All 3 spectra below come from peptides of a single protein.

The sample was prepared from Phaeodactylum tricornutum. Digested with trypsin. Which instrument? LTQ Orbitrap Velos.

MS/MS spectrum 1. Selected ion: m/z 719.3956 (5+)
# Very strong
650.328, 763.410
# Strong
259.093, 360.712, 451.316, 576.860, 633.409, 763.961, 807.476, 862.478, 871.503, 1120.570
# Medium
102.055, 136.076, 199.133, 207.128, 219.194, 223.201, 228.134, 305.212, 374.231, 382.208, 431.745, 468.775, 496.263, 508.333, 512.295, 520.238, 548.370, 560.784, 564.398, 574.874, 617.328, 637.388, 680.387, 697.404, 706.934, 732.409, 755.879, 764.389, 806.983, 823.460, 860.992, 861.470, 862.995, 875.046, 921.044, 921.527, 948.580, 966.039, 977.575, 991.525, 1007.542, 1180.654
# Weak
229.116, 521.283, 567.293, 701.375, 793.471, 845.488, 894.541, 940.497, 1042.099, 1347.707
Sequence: (+304.21)-SEELVEELNYELVQSNFLK(+304.21)PGDK(+304.21)
Conf.: 99%
Peaks accounted for: 102.055 [immonium E]; 136.076 [immonium Y]; 228.134 [int. LN]; 229.116 [int. VE]; 259.093 [int. EE]; 305.212 [cleaved tag]; 360.712 [y4++]; 451.316 [y1+]; 520.238 [int. ELNY]; 521.283 [b2+]; 576.860 [y5++]; 633.409 [y6++]; 650.328 [b3+]; 706.934 [y7++]; 763.410 [b4+]; 763.961 [y8++]; 807.476 [y9++]; 862.478 [b5+]; 862.995 [y10-NH3++]; 871.503 [y10++]; 921.044 [y11++]; 977.575 [y12++]; 991.525 [b6+]; 1042.099 [y13++]; 1120.570 [b7+]; 1180.654 [y15++]; 1347.707 [b9+]

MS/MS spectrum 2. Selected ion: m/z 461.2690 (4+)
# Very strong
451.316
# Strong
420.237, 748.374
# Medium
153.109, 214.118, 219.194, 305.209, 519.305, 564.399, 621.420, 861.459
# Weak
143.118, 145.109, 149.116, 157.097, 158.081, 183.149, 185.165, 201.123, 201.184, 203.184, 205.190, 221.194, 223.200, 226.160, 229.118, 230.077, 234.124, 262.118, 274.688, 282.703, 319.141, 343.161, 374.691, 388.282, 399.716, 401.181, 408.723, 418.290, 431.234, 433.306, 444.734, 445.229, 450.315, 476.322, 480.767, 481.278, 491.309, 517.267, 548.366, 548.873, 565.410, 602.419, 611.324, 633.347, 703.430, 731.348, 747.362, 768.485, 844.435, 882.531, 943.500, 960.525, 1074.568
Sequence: (+304.21)-DVNDIVNFGIK(+304.21)
Conf.: 99%
Peaks accounted for: 201.123 [int. DI-CO]; 214.118 [int. VN]; 226.160 [y1++]; 229.118 [int. DI]; 230.077 [int. ND]; 234.124 [int. NF-CO]; 262.118 [int. NF]; 282.703 [y2++]; 305.209 [cleaved tag]; 319.141 [int. NFG]; 343.161 [int. NDI]; 420.237 [b1+]; 433.306 [y1-H2O+]; 451.316 [y1+]; 519.305 [b2+]; 564.399 [y2+]; 621.420 [y3+]; 633.347 [b3+]; 731.348 [b4-NH3+]; 748.374 [b4+]; 768.485 [y4+]; 844.435 [b5-NH3+]; 861.459 [b5+]; 882.531 [y5+]; 943.500 [b6-NH3+]; 960.525 [b6+]; 1074.568 [b7+]

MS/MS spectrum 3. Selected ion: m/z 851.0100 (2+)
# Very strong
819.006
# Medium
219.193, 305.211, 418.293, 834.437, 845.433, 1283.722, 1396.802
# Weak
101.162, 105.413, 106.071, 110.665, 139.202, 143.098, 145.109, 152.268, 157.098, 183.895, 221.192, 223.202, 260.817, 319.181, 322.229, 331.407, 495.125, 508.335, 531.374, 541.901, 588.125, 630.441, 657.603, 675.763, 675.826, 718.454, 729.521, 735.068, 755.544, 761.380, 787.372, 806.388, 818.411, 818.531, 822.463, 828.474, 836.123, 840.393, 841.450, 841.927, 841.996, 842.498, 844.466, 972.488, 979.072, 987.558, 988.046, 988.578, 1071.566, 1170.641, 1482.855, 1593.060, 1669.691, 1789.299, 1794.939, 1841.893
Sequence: (+304.21)-LIVVM(+15.99)SETGK(+304.21)
Conf.: 98%
Peaks accounted for: 305.211 [cleaved tag]; 418.293 [b1+]; 508.335 [y2+]; 531.374 [b2+]; 630.441 [b3+]; 729.521 [b4+]; 819.006 [parent-CH4SO++]; 841.996 [parent-H2O++]; 842.498 [parent-NH3++]; 972.488 [y6+]; 1071.566 [y7+]; 1170.641 [y8+]; 1283.722 [y9+]

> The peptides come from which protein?
Pyruvate kinase (PK4, Q2TSW7).

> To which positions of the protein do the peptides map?
DVNDIVNFGIK (209-219), LIVVMSETGK (416-425), SEELVEELNYELVQSNFLKPGDK (470-492).

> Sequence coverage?
They cover 44 of 539 residues (8%).